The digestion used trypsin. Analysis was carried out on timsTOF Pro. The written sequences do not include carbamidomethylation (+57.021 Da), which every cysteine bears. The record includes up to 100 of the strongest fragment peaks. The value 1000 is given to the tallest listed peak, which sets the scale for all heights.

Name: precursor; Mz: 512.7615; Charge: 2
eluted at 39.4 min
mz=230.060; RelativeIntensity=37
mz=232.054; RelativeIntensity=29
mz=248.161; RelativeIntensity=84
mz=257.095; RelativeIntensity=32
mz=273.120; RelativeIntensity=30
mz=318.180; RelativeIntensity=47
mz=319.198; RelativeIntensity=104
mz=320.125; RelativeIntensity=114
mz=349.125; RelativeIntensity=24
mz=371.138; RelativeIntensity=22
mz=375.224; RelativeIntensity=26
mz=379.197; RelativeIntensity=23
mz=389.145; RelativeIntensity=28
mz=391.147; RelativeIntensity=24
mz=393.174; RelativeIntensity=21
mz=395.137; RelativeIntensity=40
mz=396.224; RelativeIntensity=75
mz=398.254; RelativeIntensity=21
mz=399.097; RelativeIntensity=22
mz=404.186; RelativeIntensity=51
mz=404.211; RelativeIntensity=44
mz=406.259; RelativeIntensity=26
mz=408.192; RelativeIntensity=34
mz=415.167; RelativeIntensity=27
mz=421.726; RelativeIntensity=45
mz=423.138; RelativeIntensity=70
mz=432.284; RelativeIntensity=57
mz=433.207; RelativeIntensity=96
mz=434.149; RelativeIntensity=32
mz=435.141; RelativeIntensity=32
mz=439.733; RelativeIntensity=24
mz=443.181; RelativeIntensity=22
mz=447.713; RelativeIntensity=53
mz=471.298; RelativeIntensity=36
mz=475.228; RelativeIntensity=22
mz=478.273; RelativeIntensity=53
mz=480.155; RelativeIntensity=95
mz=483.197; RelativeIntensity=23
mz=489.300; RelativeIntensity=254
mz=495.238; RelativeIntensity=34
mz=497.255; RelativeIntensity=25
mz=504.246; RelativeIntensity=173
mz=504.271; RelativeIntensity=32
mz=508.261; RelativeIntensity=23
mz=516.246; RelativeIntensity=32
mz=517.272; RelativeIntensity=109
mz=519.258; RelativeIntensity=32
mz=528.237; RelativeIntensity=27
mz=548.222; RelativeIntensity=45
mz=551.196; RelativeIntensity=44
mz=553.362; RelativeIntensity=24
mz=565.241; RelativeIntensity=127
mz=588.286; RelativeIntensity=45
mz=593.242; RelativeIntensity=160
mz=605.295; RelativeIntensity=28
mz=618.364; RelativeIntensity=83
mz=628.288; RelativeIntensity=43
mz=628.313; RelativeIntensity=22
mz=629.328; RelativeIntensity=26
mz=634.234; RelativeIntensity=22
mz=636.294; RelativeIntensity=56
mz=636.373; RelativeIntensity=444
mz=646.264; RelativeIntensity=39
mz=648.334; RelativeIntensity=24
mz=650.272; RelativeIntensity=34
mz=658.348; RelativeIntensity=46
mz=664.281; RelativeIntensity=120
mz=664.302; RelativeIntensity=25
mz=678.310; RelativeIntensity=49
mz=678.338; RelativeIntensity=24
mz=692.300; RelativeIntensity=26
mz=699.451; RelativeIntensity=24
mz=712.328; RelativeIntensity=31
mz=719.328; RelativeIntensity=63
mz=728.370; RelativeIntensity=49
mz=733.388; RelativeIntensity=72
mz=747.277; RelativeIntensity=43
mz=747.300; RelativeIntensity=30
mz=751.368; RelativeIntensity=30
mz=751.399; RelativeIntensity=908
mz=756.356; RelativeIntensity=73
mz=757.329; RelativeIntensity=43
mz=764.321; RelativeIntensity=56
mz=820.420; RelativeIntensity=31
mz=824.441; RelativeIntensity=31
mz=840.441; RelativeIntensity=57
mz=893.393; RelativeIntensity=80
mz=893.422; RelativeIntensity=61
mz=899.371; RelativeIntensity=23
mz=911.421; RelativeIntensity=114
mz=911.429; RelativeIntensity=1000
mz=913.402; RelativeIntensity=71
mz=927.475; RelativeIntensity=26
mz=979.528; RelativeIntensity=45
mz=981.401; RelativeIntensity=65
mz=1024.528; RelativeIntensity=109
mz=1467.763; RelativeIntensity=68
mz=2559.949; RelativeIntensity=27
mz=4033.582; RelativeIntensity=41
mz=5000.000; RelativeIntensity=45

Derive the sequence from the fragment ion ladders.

Charge 2+ and m/z 512.7615 put the neutral mass of the precursor at 1023.508 Da.

y series | from C-terminus | start H2O + H+ (19.018):
y2 248.161: +229.143 = possibly K + T
y3 319.198: +71.037 = A
y4 432.284: +113.086 = L/I
y5 489.300: +57.016 = G
y6 636.373: +147.073 = F
y7 751.399: +115.026 = D
y8 911.429: +160.030 = C(+57.02)
Step from the last y ion to MH+: 113.09 = L/I

From the N-terminus, the b series, with one proton (1.007) as its origin:
b? 389.145: +388.138 = an open gap
b? 593.242: +204.097 = possibly F + G

That gives LCDFGLA<gap 229.143>; these steps do not settle the rest. Read L as L or I.

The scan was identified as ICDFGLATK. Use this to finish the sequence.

- TK: calculated 229.143, observed 229.143
Peptide mass: 1023.506 Da (calculated).

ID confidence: 0.99
Matched peaks: 248.161 y2, 319.198 y3, 432.284 y4, 489.300 y5, 636.373 y6, 751.399 y7, 911.429 y8, 389.145 b3, 593.242 b5, 471.298 y5-H2O, 618.364 y6-H2O, 733.388 y7-H2O, 893.422 y8-H2O, 447.713 y8-NH3²⁺, 371.138 b3-H2O, 565.241 a5, 504.246 p-NH3²⁺, 318.180 int. FGL, 320.125 int. DFG, 433.207 int. DFGL, 480.155 int. CDFG